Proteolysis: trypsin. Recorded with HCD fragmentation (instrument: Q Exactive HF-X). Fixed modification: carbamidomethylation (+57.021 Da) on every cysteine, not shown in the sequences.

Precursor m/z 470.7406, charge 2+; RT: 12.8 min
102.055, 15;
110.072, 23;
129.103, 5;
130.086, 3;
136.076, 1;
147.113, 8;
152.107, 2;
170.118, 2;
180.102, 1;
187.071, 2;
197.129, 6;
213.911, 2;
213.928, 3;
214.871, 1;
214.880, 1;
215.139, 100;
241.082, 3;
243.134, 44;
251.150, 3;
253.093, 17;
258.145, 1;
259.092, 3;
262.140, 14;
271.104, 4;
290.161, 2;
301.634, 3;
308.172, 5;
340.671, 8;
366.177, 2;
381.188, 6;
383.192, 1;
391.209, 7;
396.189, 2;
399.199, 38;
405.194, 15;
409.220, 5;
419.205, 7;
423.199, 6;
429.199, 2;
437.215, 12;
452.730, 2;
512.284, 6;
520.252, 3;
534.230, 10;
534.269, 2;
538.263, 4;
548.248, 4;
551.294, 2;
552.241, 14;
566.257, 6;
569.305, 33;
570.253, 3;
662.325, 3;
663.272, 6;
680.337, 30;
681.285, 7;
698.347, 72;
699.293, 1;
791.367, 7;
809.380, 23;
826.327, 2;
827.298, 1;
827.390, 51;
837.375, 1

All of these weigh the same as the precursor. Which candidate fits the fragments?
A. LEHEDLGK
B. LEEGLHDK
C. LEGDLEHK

Option B. The counts of b and y ions that match are 4 for A, 9 for B and 4 for C.

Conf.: almost certain
Peak assignments: 147.11 y1, 262.14 y2, 399.20 y3, 512.28 y4, 569.31 y5, 698.35 y6, 827.39 y7, 243.13 b2, 429.20 b4, 129.10 y1-H2O, 130.09 y1-NH3, 381.19 y3-H2O, 551.29 y5-H2O, 680.34 y6-H2O, 340.67 y6-H2O++, 809.38 y7-H2O, 405.19 y7-H2O++, 215.14 a2, 187.07 internal EG, 241.08 internal EE-H2O, 251.15 internal LH, 253.09 internal HD, 259.09 internal EE, 308.17 internal GLH, 366.18 internal LHD, 423.20 internal GLHD, 437.22 internal EGLH, 102.06 immonium E, 110.07 immonium H